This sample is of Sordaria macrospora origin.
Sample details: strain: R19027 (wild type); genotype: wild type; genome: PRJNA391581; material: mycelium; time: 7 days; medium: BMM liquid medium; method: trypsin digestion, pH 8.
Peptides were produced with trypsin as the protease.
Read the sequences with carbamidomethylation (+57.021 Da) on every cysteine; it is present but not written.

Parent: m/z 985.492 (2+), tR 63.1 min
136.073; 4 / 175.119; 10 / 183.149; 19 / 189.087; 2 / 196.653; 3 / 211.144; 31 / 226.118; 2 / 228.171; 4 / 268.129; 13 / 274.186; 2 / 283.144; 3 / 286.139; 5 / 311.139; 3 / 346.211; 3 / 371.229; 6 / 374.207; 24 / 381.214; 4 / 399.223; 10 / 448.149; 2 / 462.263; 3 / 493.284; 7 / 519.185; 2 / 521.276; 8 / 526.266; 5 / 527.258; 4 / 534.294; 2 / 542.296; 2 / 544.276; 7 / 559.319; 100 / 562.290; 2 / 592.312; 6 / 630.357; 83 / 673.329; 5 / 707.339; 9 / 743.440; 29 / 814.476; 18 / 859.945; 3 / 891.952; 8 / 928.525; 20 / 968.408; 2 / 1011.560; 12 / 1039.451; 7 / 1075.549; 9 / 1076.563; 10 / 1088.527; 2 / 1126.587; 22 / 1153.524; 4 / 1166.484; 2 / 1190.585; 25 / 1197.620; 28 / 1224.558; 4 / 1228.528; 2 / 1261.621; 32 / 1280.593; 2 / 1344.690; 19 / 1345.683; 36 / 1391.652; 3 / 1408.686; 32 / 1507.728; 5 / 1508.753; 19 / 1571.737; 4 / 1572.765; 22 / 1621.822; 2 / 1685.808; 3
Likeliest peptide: STPLYFADM(+15.99)NAIAPSTVR (confidence 99%)
Theoretical neutral mass: 1968.9615 Da; Cleavages seen: 15 of 17; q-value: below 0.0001; Protein: 6-phosphogluconate dehydrogenase C-terminal domain-like protein (SMACR_00365, A0A8S8ZJG6); Neutral mass: 1968.969 Da; Order not shown by the fragments: S1-T2, S15-T16
Fragment assignments: 175.119 is y1, 274.186 is y2, 462.263 is y4, 559.319 is y5, 630.357 is y6, 743.440 is y7, 814.476 is y8, 928.525 is y9, 1075.549 is y10, 1190.585 is y11, 1261.621 is y12, 1408.686 is y13, 1571.737 is y14, 189.087 is b2, 286.139 is b3, 399.223 is b4, 562.290 is b5, 542.296 is y5-NH3, 1011.560 is y10-CH4SO, 1126.587 is y11-CH4SO, 1197.620 is y12-CH4SO, 1344.690 is y13-CH4SO, 1391.652 is y13-NH3, 268.129 is b3-H2O, 381.214 is b4-H2O, 544.276 is b5-H2O, 371.229 is a4, 534.294 is a5, 183.149 is internal PL-CO, 211.144 is internal PL, 283.144 is internal YF-CO, 311.139 is internal YF, 374.207 is internal PLY, 448.149 is internal ADM(+15.99)N, 521.276 is internal PLYF, 592.312 is internal PLYFA, 707.339 is internal PLYFAD, 136.073 is immonium Y